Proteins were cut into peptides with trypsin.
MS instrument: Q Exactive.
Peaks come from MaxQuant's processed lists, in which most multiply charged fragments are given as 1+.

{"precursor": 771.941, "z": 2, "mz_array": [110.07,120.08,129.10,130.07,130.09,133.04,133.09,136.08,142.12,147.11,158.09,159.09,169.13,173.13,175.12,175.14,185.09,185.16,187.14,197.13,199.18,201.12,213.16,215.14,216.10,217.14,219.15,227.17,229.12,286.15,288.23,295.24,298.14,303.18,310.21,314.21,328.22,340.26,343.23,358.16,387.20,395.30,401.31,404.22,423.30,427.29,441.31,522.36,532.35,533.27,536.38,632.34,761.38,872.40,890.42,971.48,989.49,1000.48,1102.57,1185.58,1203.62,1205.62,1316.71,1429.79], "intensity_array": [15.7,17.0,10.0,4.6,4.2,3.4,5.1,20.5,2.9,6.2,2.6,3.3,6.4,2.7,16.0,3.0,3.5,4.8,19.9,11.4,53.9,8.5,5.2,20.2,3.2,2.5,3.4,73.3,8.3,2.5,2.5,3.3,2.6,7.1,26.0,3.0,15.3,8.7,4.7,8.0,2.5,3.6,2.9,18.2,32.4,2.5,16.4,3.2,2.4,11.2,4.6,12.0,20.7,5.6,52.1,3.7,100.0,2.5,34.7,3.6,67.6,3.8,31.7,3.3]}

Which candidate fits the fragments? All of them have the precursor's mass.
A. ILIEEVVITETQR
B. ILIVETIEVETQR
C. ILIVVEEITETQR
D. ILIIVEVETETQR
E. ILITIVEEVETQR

The answer is E, ILITIVEEVETQR.

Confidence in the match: very strong
Peak annotations: y1 at 175.12, y2 at 303.18, y3 at 404.22, y4 at 533.27, y5 at 632.34, y6 at 761.38, y7 at 890.42, y8 at 989.49, y9 at 1102.57, y10 at 1203.62, y11 at 1316.71, y12 at 1429.79, b2 at 227.17, b3 at 340.26, b4 at 441.31, y1-NH3 at 158.09, y2-NH3 at 286.15, y3-NH3 at 387.20, y8-H2O at 971.48, b4-H2O at 423.30, b5-H2O at 536.38, a2 at 199.18, int IV-CO at 185.16, int IT-CO at 187.14, int IT-H2O at 197.13, int VE-CO at 201.12, int IV at 213.16, int IT at 215.14, int VE at 229.12, int LIT-H2O at 310.21, int TIV at 314.21, int LIT at 328.22, int VEE at 358.16, int ITIV at 427.29